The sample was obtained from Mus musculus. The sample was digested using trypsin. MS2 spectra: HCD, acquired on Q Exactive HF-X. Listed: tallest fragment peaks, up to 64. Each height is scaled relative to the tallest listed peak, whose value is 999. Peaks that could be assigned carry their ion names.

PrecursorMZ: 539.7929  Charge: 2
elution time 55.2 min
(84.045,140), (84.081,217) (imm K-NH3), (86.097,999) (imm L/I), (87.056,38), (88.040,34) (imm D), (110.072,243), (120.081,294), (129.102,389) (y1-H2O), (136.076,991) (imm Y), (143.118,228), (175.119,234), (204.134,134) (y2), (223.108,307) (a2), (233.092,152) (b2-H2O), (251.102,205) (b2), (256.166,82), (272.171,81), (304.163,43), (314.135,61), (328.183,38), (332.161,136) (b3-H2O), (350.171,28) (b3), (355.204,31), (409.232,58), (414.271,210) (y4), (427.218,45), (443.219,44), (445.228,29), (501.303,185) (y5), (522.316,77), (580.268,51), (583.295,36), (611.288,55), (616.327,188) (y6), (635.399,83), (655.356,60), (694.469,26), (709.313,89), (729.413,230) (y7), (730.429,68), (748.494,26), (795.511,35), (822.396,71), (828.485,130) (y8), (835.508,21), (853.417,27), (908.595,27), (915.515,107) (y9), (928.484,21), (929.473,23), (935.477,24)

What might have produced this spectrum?
YSVLDSPLGK (prob. 0.99)

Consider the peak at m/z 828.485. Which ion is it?
The m/z 828.485 peak is y8, meaning the last 8 residues (VLDSPLGK), charge 1+.

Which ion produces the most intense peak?
The identity of the m/z 86.097 peak is imm L/I: the immonium ion of leucine or isoleucine.

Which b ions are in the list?
b2 and b3.

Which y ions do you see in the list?
y2, y4, y5, y6, y7, y8 and y9.